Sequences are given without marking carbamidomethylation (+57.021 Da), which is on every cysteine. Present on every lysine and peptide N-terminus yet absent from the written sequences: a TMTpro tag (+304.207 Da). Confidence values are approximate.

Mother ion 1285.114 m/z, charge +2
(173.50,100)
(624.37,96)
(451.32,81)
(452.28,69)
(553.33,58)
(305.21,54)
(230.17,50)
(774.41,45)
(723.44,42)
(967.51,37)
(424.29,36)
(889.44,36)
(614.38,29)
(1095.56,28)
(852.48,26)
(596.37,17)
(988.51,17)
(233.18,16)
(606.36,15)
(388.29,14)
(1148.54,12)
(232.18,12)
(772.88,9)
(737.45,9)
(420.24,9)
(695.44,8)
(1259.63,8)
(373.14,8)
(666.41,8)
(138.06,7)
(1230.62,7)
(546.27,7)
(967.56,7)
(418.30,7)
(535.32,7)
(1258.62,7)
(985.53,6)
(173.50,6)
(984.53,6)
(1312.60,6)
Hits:
- FTAVEDQYYCVDCYK [secure]
PTMs: only the fixed ones
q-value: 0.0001
Neutral mass: 2568.213 Da
Fragment ions:
624.37,b(3)
451.32,y(1)
452.28,b(1)
553.33,b(2)
305.21,cleaved tag
774.41,y(3)
723.44,b(4)
967.51,b(6)
424.29,a(1)
889.44,y(4)
614.38,y(2)
1095.56,b(7)
852.48,b(5)
596.37,a(3)
988.51,y(5)
606.36,b(3)-H2O
1148.54,y(6)
695.44,a(4)
1259.63,b(8) isotope
373.14,int EDQ
535.32,b(2)-H2O
1258.62,b(8)

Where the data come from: The sample under study is from Rattus norvegicus. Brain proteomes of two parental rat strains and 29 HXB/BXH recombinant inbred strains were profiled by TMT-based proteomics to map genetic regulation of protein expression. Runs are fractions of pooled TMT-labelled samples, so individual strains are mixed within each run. Peptides were produced with trypsin as the protease. Acquired on Orbitrap Fusion with HCD.